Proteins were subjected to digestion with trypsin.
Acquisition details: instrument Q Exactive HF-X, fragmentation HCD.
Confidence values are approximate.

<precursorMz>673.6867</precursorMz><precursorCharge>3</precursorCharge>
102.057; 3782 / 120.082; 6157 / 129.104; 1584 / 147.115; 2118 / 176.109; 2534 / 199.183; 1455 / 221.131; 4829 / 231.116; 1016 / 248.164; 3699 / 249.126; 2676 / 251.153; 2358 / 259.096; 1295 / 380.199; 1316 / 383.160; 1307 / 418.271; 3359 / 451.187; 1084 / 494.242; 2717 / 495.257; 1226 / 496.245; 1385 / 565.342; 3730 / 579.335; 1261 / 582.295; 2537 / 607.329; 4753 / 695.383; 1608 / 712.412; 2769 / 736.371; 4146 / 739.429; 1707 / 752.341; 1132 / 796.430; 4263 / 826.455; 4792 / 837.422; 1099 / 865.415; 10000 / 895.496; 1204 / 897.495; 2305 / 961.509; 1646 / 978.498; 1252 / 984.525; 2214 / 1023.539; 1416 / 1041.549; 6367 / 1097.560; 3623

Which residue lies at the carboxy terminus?
Lysine [K].

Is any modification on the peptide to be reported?
No, nothing to report.

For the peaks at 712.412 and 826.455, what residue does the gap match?
The gap is 114.043, which matches asparagine (N), residue mass 114.043.

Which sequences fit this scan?
LHENIEELGSANFFGITK
Certainty: 99%
Runners-up: nothing close

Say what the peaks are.
102.06 (Imm-E), 120.08 (Imm-F), 129.10 (y1-H2O), 147.12 (y1), 248.16 (y2), 251.15 (b2), 259.10 (int. EE), 380.20 (b3), 418.27 (y4), 494.24 (b4), 565.34 (y5), 579.34 (a5), 607.33 (b5), 695.38 (y6-NH3), 712.41 (y6), 736.37 (b6), 826.46 (y7), 837.42 (a7), 865.42 (b7), 897.50 (y8), 978.50 (b8), 984.53 (y9), 1023.54 (y10-H2O), 1041.55 (y10)
Probably mixed in: FTSDVTLSYQGK, charge 2, m/z 673.34; its peaks: 249.13 (b2), 451.19 (b4), 582.30 (y5), 796.43 (y7), 895.50 (y8), 1097.56 (y10)